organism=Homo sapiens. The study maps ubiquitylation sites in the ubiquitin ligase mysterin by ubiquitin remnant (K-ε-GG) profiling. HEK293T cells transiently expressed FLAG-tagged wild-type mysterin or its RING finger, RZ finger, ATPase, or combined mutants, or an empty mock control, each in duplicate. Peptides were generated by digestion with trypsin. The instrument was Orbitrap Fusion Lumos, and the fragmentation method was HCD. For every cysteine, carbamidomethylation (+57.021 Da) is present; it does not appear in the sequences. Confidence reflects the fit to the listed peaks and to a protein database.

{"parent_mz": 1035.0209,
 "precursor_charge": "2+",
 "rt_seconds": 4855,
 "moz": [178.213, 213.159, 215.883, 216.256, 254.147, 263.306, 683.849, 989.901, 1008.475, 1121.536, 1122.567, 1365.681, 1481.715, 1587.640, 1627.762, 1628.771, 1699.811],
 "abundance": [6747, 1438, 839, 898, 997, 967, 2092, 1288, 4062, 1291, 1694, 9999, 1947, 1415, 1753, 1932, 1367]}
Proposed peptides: {"VLGTAFDPFLGGK(+114.04)NFDEK": "65%", "VLGTAFDPFLGGKNFDEK(+114.04)": "20%"}
Observed mass: 2068.027 Da
Fragment assignments under the best match: 213.159 b2+; 1008.475 y8+; 1121.536 y9+; 1365.681 y11+; 1627.762 y13+; 1628.771 y13+ iso1